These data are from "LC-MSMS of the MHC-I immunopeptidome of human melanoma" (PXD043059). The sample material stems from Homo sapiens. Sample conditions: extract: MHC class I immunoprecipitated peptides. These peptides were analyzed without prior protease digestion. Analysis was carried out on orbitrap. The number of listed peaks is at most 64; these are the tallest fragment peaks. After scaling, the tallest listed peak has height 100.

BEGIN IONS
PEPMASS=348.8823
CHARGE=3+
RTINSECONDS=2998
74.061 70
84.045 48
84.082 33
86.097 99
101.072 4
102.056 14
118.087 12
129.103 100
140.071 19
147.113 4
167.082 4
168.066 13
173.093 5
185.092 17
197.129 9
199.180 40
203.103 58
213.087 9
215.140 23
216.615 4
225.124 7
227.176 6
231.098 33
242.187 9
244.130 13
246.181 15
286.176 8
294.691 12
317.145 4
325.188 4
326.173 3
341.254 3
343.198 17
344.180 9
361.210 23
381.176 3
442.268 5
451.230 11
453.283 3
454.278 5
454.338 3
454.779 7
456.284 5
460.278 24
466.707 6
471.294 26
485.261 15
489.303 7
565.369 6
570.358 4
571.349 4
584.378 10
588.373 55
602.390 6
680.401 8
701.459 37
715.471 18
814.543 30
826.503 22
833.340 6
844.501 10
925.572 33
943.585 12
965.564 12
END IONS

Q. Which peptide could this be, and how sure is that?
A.
- TELIKVDKV [almost certain, 99%]

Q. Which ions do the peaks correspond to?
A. y1 (118.087), y2 (246.181), y3 (361.210), y4 (460.278), y5 (588.373), y5++ (294.691), y6 (701.459), y7 (814.543), y8 (943.585), b2 (231.098), b3 (344.180), y3-H2O (343.198), y4-H2O (442.268), y5-H2O (570.358), y5-NH3 (571.349), y5-NH3++ (286.176), y8-H2O (925.572), b2-H2O (213.087), b3-H2O (326.173), a1 (74.061), a2 (203.103), int(LI-CO) (199.180), int(LI) (227.176), int(IK) (242.187), int(DK) (244.130), int(IKV) (341.254), int(LIKV) (454.338), int(IKVD) (456.284), int(KVDK) (471.294), immonium E-H2O (84.045), immonium K-NH3 (84.082), immonium L/I (86.097), immonium E (102.056)

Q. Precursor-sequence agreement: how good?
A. The calculated value is m/z 348.8815, and the resulting error is +2.3 ppm.

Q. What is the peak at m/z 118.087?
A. m/z 118.087 represents y1, namely the last residue (V), charge 1+.

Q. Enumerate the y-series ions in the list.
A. y1, y2, y3, y4, y5, y6, y7 and y8.